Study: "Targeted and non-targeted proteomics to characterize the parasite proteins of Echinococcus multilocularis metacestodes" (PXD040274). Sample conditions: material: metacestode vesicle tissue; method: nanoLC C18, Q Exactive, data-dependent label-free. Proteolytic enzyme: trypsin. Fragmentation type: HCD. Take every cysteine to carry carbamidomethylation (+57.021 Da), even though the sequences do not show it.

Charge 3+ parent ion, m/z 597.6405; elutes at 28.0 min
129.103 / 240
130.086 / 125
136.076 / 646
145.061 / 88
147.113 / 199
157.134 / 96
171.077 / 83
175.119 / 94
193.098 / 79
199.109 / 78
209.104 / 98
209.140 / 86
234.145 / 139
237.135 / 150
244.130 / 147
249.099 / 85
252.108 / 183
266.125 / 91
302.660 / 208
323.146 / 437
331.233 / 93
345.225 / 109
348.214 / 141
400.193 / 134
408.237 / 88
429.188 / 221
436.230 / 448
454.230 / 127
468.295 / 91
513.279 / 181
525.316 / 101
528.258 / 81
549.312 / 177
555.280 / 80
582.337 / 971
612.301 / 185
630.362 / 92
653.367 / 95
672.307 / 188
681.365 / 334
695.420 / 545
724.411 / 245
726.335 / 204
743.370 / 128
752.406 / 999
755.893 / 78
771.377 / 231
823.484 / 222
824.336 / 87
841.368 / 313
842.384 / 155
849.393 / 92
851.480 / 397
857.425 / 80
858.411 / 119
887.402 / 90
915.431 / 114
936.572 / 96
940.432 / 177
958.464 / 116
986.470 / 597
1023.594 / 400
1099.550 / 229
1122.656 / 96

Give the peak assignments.
147.113	y1
234.145	y2
199.109	y3++
454.230	y4
555.280	y5
612.301	y6
726.335	y7
841.368	y8
940.432	y9
400.193	b3
513.279	b4
681.365	b6
752.406	b7
851.480	b8
129.103	y1-H2O
130.086	y1-NH3
824.336	y8-NH3
724.411	a7
823.484	a8
136.076	imm(Y)

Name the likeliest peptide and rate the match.
1. [Acetyl]-SNRLPAAVVDNGTGYSK (confidence 99%)

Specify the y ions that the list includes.
y1, y2, y3, y4, y5, y6, y7, y8 and y9.

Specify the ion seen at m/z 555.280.
m/z 555.280, ion y5, the last 5 residues (TGYSK), charge 1+.